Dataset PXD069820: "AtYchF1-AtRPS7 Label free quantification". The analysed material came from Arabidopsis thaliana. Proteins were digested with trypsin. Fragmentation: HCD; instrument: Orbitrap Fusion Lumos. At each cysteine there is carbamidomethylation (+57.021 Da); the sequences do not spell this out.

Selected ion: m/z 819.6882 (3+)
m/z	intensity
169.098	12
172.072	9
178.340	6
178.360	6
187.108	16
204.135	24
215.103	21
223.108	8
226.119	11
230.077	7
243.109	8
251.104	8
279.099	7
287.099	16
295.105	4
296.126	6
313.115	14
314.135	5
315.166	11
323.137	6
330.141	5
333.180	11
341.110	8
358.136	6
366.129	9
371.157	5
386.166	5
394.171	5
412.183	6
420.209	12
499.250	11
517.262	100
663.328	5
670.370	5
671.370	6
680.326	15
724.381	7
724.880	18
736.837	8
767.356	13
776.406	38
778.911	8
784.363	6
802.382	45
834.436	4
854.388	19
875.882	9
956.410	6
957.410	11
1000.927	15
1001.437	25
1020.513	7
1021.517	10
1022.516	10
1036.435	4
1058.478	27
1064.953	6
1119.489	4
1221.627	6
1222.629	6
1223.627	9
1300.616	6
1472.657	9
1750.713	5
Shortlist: {"VDNGASYDYGDNKGFSSYPSEGK": 0.99}
Modifications: none
Elemental formula: C106H149N27O41
Calculated monoisotopic mass: 2456.0404 Da
Precursor error: +1.0 ppm
Explained intensity: 63%
Bonds covered: 16 of 22
Residues the ladder does not order: V1-D2, D8-Y9, G10-D11, N12-K13, G14-F15, G22-K23
Fragment ions:
169.098	12	unassigned
172.072	9	internal-NG
178.340	6	unassigned
178.360	6	unassigned
187.108	16	a2
204.135	24	y2
215.103	21	b2
223.108	8	internal-SY-CO
226.119	11	unassigned
230.077	7	internal-DN
243.109	8	internal-NGA
251.104	8	internal-SY
279.099	7	internal-YD
287.099	16	internal-DNG
295.105	4	unassigned
296.126	6	internal-PSE-H2O
313.115	14	unassigned
314.135	5	internal-PSE
315.166	11	y3-H2O
323.137	6	unassigned
330.141	5	internal-NGAS
333.180	11	y3
341.110	8	unassigned
358.136	6	internal-DNGA
366.129	9	internal-SYD
371.157	5	internal-PSEG
386.166	5	b4
394.171	5	unassigned
412.183	6	unassigned
420.209	12	y4
499.250	11	y5-H2O
517.262	100	y5
663.328	5	unassigned
670.370	5	unassigned
671.370	6	unassigned
680.326	15	y6
724.381	7	unassigned
724.880	18	unassigned
736.837	8	y14++
767.356	13	y7
776.406	38	unassigned
778.911	8	unassigned
784.363	6	unassigned
802.382	45	unassigned
834.436	4	unassigned
854.388	19	y8
875.882	9	y16++
956.410	6	unassigned
957.410	11	y17++
1000.927	15	y18++
1001.437	25	y18++ 13C
1020.513	7	unassigned
1021.517	10	unassigned
1022.516	10	unassigned
1036.435	4	y19++
1058.478	27	y10
1064.953	6	y20++
1119.489	4	unassigned
1221.627	6	unassigned
1222.629	6	unassigned
1223.627	9	unassigned
1300.616	6	y12
1472.657	9	y14
1750.713	5	unassigned